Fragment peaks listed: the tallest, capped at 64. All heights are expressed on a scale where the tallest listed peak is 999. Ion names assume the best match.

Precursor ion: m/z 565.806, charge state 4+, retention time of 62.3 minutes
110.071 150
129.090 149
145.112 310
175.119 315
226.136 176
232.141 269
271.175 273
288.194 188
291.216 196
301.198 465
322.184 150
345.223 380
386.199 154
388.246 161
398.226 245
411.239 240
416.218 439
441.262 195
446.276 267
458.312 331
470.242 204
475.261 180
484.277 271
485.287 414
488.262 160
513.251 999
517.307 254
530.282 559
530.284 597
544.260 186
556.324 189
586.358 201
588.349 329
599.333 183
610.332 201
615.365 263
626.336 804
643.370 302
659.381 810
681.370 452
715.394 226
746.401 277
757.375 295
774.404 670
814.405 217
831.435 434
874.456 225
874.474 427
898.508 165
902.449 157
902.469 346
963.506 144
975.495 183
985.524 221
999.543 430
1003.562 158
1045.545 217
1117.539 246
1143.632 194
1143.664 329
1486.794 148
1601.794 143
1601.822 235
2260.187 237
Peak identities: y1 +R 175.119 | y4 +GTI 446.276 | y5 +A 517.307 | y6 +A 588.349 | y7 +A 659.381 | y10 +PK[iTRAQ4plex]D 1143.664 | y13 2+ +ATN 715.394 | b3 +[iTRAQ4plex]-NRD 530.282 | b4 +L 643.370 | b4 2+ 322.184 | b5 +M 774.404 | b6 +G 831.435 | b6 2+ 416.218 | b7 +A 902.469 | b9 +TN 1117.539 | b11 +PK[iTRAQ4plex] 1486.794 | b12 +D 1601.822 | y2-NH3 271.175 | b2-NH3 398.226 | b3-NH3 513.251 | b4-NH3 626.336 | b5-NH3 757.375 | b6-NH3 814.405 | a4 615.365 | a7 874.474 | internal PK[iTRAQ4plex]D 485.287 | internal PK[iTRAQ4plex]DA 556.324
Call: [iTRAQ4plex]-NRDLMGATNPK[iTRAQ4plex]DAAAGTIR (prob. 99%)
Modified residues: an iTRAQ 4-plex tag on the N-terminus and an iTRAQ 4-plex tag on K11
Theoretical neutral mass: 2259.1997 Da
Share of listed intensity explained: 54%
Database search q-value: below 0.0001
From protein: Nucleoside diphosphate kinase (ndk, B5EJE9)
Position in protein: 86-104
Precursor neutral mass: 2259.195 Da

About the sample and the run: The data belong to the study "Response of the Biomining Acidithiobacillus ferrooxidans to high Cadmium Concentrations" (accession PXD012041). Species: Acidithiobacillus ferrooxidans ATCC 53993. Recorded for this sample: strain: ATCC 53993; material: cells; itraq mix: control (114), adapted to 100 mM CdSO4 (115), 60 min shock in 75 mM CdSO4 (116). The protease used was trypsin. Run on TripleTOF 5600.